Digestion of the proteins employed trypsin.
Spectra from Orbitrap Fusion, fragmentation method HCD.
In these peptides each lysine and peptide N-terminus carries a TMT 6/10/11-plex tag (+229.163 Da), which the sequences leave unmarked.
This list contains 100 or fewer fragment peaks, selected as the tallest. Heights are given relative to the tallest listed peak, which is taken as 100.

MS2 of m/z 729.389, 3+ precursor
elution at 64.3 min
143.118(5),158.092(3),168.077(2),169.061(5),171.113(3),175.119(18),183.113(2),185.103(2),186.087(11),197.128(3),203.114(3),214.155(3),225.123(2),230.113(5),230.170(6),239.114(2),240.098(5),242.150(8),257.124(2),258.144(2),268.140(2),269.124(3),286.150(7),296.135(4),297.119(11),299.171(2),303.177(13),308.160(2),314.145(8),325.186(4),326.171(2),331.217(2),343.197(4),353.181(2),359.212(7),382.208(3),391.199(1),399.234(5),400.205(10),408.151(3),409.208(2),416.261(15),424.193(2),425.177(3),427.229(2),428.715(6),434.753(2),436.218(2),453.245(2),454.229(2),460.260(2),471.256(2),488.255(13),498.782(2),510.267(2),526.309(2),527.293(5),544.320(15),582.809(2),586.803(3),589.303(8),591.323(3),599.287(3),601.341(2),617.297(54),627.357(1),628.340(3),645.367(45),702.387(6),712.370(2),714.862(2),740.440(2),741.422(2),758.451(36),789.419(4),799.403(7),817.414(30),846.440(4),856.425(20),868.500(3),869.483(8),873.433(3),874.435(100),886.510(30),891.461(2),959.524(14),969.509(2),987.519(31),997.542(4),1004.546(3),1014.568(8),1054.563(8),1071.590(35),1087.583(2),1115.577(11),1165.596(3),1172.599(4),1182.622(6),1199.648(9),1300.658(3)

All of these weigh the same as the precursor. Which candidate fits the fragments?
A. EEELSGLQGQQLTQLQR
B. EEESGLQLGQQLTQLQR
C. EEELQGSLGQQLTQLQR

Candidate A, EEELSGLQGQQLTQLQR. In terms of matched b and y ions, the counts are 19 for A, 16 for B and 15 for C.

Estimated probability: 0.99
Matched peaks: 143.118 int. GL-28, 158.092 y1-17, 171.113 int. GL, 175.119 y1, 186.087 int. QG, 214.155 int. LQ-28, 230.113 int. TQ, 230.170 whole tag, 242.150 int. LQ, 257.124 int. QQ, 258.144 int. LSG, 286.150 y2-17, 299.171 int. GLQ, 303.177 y2, 314.145 int. QGQ, 325.186 int. QLT-18, 331.217 a1, 343.197 int. QLT, 359.212 b1, 399.234 y3-17, 416.261 y3, 427.229 int. LQGQ, 434.753 y7-18^2, 460.260 a2, 471.256 int. QQLT, 488.255 b2, 498.782 y8-18^2, 526.309 y4-18, 527.293 y4-17, 544.320 y4, 589.303 a3, 591.323 y10-18^2, 599.287 b3-18, 617.297 b3, 627.357 y5-18, 628.340 y5-17, 645.367 y5, 712.370 b4-18, 740.440 y6-18, 741.422 y6-17, 758.451 y6, 789.419 a5, 799.403 b5-18, 817.414 b5, 846.440 a6, 856.425 b6-18, 868.500 y7-18, 869.483 y7-17, 874.435 b6, 886.510 y7, 959.524 a7, 969.509 b7-18, 987.519 b7, 997.542 y8-17, 1014.568 y8, 1054.563 y9-17, 1071.590 y9, 1087.583 a8, 1115.577 b8, 1172.599 b9, 1182.622 y10-17, 1199.648 y10, 1300.658 b10